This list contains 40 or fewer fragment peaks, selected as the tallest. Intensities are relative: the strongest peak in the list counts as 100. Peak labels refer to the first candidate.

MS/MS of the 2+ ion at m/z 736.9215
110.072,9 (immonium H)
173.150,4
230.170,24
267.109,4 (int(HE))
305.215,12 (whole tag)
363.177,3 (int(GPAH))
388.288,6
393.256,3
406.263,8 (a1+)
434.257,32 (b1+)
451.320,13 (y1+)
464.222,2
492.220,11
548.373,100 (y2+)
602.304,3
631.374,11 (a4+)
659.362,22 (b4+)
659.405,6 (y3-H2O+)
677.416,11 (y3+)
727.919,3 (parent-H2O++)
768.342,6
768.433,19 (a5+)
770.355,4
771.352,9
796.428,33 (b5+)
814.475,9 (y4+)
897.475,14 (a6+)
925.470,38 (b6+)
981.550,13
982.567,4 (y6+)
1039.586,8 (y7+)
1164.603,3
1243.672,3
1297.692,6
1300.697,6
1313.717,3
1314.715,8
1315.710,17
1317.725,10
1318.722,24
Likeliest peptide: (tmtpro)-EGPAHEPK(tmtpro) (0.99)
PTMs: a TMTpro tag on the N-terminus and a TMTpro tag on K8 | Elemental formula: C53[13C]14H107N13[15N]4O19 | Calculated monoisotopic mass: 1471.8280 Da | Mass error: +0.3 ppm | Explained intensity: 69% | Backbone bonds with an ion: 6 of 7 | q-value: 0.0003 | Protein match: Double-stranded RNA-specific adenosine deaminase (ADAR, P55265) | Position in protein: 638-645

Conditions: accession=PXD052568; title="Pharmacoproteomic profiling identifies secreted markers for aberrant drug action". Sample: Homo sapiens. The study profiled the effects of 46 drugs and 8 tool compounds with different levels of liver-injury concern on the secretome of HepaRG hepatocyte-like cells, using TMT-based proteomics. Intracellular thermal proteome profiling was used to link dysregulated mechanisms to extracellular markers. Proteins were subjected to digestion with trypsin.